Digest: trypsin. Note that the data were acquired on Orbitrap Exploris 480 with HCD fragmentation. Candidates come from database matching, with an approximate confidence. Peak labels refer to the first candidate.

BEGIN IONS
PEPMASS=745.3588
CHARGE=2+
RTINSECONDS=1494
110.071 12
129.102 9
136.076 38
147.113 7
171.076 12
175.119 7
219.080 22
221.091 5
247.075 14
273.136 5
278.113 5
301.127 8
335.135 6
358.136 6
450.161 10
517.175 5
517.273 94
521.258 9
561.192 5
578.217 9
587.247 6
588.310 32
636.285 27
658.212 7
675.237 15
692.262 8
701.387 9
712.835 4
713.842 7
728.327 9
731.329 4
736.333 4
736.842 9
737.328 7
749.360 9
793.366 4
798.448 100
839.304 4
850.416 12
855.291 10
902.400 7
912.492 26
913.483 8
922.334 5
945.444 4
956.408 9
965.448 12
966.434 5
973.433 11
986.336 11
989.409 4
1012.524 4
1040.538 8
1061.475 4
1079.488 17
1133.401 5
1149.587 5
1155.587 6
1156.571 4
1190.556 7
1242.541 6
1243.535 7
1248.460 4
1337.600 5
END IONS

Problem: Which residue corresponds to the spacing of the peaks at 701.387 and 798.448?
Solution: The spacing of 97.061 matches proline (P), whose residue mass is 97.053.

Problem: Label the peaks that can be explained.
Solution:
  175.12 y1 +R
  517.27 y5
  588.31 y6 +A
  701.39 y7 +L
  798.45 y8 +P
  912.49 y9 +N
  1040.54 y10 +Q
  1155.59 y11 +D
  221.09 b2 +YG
  335.14 b3 +N
  450.16 b4 +D
  578.22 b5 +Q
  692.26 b6 +N
  902.40 b8 +PL
  973.43 b9 +A
  561.19 b5-NH3
  675.24 b6-NH3
  956.41 b9-NH3
  945.44 a9
  736.84 precursor-NH3(2+)
  136.08 imm. Y

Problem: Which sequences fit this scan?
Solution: YGNDQNPLAPSTGR
Confidence in the match: confident, 99%
Probable second peptide in the scan: GANDFMC[+57.0215]DEM[+15.9949]ER/2 at m/z 745.77, with b4 358.14, y6 855.29, y7 986.34, y8 1133.40